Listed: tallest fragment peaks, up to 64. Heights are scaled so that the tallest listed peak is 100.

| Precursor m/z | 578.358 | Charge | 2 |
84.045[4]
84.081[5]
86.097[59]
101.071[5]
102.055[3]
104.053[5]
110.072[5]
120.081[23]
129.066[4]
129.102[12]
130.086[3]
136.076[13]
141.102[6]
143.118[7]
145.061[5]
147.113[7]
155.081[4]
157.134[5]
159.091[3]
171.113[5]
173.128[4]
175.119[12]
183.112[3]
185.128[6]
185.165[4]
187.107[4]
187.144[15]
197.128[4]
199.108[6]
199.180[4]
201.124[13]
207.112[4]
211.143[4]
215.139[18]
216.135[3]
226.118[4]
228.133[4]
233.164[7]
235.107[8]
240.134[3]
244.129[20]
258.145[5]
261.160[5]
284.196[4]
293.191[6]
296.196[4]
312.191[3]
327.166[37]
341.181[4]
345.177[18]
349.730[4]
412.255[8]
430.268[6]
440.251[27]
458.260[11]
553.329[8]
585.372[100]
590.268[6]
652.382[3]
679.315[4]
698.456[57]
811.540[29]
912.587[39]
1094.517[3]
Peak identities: 175.119 = y1 +R; 585.372 = y5; 293.191 = y5^2; 698.456 = y6 +I; 349.730 = y6^2; 811.540 = y7 +I; 912.587 = y8 +T; 145.061 = b2 +SG; 244.129 = b3 +V; 345.177 = b4 +T; 458.260 = b5 +I; 226.118 = b3-H2O; 327.166 = b4-H2O; 440.251 = b5-H2O; 553.329 = b6-H2O; 216.135 = a3; 430.268 = a5; 173.128 = VT-CO internal; 183.112 = VT-H2O internal; 187.144 = TI-CO internal; 197.128 = TI-H2O internal; 201.124 = VT internal; 211.143 = IP internal; 215.139 = TI internal; 240.134 = GVT-H2O internal; 258.145 = GVT internal; 86.097 = imm. L/I
Possible sequences:
- SGVTIIPLLSR (0.99)
Elemental formula: C52H94N14O15; Theoretical neutral mass: 1154.7023 Da; Matched intensity: 71%; Source protein: Malate dehydrogenase, mitochondrial (PSYICH_LOCUS1346, A0A9P0CJV0); Organism: Psylliodes chrysocephalus; Neutral mass: 1154.701 Da; Order taken from the database: S1-G2, P7-S10

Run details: The sample material stems from Psylliodes chrysocephalus. The sample: material: whole body, adult females (pool of 4). Digested with trypsin. Data were collected with HCD fragmentation on Q Exactive.